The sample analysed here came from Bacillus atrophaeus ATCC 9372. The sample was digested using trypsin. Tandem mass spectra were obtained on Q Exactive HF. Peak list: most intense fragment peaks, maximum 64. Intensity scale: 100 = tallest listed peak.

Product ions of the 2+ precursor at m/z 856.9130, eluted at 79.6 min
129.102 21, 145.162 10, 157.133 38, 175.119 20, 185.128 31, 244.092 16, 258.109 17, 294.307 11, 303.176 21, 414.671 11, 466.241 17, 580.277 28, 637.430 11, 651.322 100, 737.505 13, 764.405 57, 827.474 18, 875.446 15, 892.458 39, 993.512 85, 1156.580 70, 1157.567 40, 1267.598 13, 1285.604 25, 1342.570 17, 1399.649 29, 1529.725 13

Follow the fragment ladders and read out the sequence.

The precursor ion at m/z 856.9130 carries charge 2+, so its neutral mass is 1711.811 Da.

For the y series, read from the C-terminus and start from water plus a proton (19.018):
y1 175.119: +156.101 = R
y2 303.176: +128.057 = Q
y3 466.241: +163.065 = Y
y4 580.277: +114.036 = N
y5 651.322: +71.045 = A
y6 764.405: +113.083 = L/I
y7 892.458: +128.053 = Q
y8 993.512: +101.054 = T
y9 1156.580: +163.068 = Y
y10 1285.604: +129.024 = E
y11 1399.649: +114.045 = N
From the final y ion to the whole peptide (MH+): 313.17 = an unassigned stretch

These steps get as far as (313.17 Da)NEYTQLANYQR, leaving the gaps open. I and L are not distinguished.

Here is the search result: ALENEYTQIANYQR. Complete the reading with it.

Gap 313.17 -> ALE (313.164)
Whole peptide: calculated 1711.817 Da, measured 1711.811.

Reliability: 0.99
Peak identities:
a2: 157.133
y1: 175.119
b2: 185.128
internal EN: 244.092
y2: 303.176
y3: 466.241
y4: 580.277
y5: 651.322
y6: 764.405
y7-NH3: 875.446
y7: 892.458
y8: 993.512
y9: 1156.580
y10-H2O: 1267.598
y10: 1285.604
y11: 1399.649